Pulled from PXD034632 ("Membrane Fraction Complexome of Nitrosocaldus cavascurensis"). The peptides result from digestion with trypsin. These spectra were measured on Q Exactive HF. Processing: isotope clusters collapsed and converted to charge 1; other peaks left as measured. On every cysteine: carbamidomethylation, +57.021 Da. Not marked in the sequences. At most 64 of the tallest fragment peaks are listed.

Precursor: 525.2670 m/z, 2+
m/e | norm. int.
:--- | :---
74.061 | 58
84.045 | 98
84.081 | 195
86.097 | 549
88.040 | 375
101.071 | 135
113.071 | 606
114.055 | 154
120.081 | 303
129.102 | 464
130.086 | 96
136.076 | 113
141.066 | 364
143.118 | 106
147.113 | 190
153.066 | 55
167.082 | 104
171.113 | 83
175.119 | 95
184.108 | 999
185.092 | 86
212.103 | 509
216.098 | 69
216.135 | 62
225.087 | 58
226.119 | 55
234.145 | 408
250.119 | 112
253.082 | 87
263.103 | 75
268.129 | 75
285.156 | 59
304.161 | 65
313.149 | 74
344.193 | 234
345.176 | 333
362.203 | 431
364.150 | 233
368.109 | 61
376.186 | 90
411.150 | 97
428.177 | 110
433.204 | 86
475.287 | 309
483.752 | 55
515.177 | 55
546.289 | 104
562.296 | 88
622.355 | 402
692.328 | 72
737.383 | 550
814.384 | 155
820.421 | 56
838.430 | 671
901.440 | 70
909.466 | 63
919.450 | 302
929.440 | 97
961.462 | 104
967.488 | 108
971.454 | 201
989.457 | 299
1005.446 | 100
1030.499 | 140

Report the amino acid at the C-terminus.
Lysine [K].

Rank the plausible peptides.
[Delta:H(2)C(2)]-NATDFIQSK
Confidence in the match: 90%

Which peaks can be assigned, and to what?
  74.061 imm. T
  84.045 imm. Q-NH3
  84.081 imm. K-NH3
  86.097 imm. L/I
  88.040 imm. D
  101.071 imm. Q
  113.071 a1
  120.081 imm. F
  129.102 y1-H2O
  130.086 y1-NH3
  141.066 b1
  147.113 y1
  184.108 a2
  212.103 b2
  216.098 int(QS)
  216.135 y2-H2O
  234.145 y2
  263.103 int(DF)
  285.156 a3
  313.149 b3
  344.193 y3-H2O
  345.176 y3-NH3
  362.203 y3
  364.150 int(TDF)
  376.186 int(DFI)
  411.150 b4-NH3
  428.177 b4
  475.287 y4
  622.355 y5
  737.383 y6
  820.421 y7-H2O
  838.430 y7
  909.466 y8